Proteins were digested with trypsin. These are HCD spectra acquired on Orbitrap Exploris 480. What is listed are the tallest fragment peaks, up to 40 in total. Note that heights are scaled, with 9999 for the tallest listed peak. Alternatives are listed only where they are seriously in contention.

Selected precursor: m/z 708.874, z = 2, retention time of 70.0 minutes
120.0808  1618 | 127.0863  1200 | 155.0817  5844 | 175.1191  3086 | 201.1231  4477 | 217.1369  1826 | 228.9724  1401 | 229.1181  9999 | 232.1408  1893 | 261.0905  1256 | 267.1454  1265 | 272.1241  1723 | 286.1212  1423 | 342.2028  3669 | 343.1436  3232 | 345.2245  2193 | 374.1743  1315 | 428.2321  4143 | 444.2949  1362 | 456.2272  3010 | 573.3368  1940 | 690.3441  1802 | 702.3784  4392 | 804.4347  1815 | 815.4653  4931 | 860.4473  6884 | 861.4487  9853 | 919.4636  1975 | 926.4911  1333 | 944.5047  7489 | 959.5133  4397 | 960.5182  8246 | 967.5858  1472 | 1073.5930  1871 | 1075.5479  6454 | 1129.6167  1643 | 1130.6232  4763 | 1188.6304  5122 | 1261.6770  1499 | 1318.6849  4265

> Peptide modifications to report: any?
Nope.

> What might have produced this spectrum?
- VELMEIEEVIGR	99%

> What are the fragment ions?
y1 at 175.12, a2 at 201.12, b2 at 229.12, y2 at 232.14, int. ME at 261.09, b3 at 342.20, y3 at 345.22, int. ELM at 374.17, y4 at 444.29, y5 at 573.34, y6 at 702.38, y7 at 815.47, y8-H2O at 926.49, y8 at 944.50, y9 at 1075.55, y10 at 1188.63